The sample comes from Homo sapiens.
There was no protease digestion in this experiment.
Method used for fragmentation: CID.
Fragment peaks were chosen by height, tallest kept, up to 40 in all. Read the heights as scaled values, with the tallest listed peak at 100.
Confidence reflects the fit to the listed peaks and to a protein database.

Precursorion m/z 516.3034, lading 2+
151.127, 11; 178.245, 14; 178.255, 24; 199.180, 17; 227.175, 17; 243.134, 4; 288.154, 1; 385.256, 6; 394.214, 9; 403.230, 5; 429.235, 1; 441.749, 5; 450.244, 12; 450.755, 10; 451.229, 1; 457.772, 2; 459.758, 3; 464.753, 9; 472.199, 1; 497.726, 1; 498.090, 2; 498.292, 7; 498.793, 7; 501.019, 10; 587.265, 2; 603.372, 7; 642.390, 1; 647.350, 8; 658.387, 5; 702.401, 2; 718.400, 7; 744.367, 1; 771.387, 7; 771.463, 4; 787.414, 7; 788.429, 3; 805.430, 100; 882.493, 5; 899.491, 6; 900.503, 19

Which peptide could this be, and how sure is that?
LLSDTKLEL, probability 0.99

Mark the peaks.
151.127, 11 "?"; 178.245, 14 "?"; 178.255, 24 "?"; 199.180, 17 "a2"; 227.175, 17 "b2"; 243.134, 4 "y2-H2O"; 288.154, 1 "?"; 385.256, 6 "?"; 394.214, 9 "y7-H2O 2+"; 403.230, 5 "?"; 429.235, 1 "b4"; 441.749, 5 "b8-H2O 2+"; 450.244, 12 "?"; 450.755, 10 "b8 2+"; 451.229, 1 "?"; 457.772, 2 "?"; 459.758, 3 "y8 2+"; 464.753, 9 "?"; 472.199, 1 "?"; 497.726, 1 "?"; 498.090, 2 "?"; 498.292, 7 "?"; 498.793, 7 "?"; 501.019, 10 "?"; 587.265, 2 "?"; 603.372, 7 "y5"; 642.390, 1 "?"; 647.350, 8 "?"; 658.387, 5 "?"; 702.401, 2 "?"; 718.400, 7 "y6"; 744.367, 1 "?"; 771.387, 7 "?"; 771.463, 4 "b7"; 787.414, 7 "y7-H2O"; 788.429, 3 "?"; 805.430, 100 "y7"; 882.493, 5 "b8-H2O"; 899.491, 6 "?"; 900.503, 19 "b8"

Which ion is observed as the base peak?
It is y7 at m/z 805.430: the last 7 residues (SDTKLEL), charge 1+.

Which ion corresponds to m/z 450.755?
m/z 450.755, ion b8 2+, the first 8 residues (LLSDTKLE), charge 2+.

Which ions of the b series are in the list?
b2, b4, b7 and b8.